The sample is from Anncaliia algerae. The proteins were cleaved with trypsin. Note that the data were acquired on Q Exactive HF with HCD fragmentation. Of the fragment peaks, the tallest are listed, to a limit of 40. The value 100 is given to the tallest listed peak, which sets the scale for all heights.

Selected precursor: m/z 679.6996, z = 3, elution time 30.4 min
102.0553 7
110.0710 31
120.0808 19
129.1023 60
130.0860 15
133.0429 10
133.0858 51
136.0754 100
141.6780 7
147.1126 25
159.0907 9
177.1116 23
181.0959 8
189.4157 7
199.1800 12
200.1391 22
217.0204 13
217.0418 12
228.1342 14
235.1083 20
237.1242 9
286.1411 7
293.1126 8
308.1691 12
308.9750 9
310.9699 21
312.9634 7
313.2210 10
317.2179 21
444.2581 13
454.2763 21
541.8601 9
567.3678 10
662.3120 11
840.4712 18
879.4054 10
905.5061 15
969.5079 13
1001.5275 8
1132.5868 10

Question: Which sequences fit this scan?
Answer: KAILNYTTYEC(+57.02)LIHGLK
Probability: 99%
Competing matches: none close

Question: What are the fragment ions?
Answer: 102.0553 -> immonium E, 110.0710 -> immonium H, 129.1023 -> y1-H2O, 130.0860 -> y1-NH3, 133.0429 -> immonium C(cam), 136.0754 -> immonium Y, 147.1126 -> y1, 200.1391 -> b2, 228.1342 -> internal LN, 293.1126 -> internal YE, 308.1691 -> internal IHG, 313.2210 -> b3, 317.2179 -> y3, 444.2581 -> b8-H2O++, 454.2763 -> y4, 567.3678 -> y5, 840.4712 -> y7, 905.5061 -> b8, 969.5079 -> y8, 1132.5868 -> y9

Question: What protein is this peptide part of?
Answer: Saccharopine dehydrogenase NADP binding domain-containing protein (H312_01954, A0A059F033), residues 162 to 178.

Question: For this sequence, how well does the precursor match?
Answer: Calculated m/z: 679.6994; error: +0.2 ppm.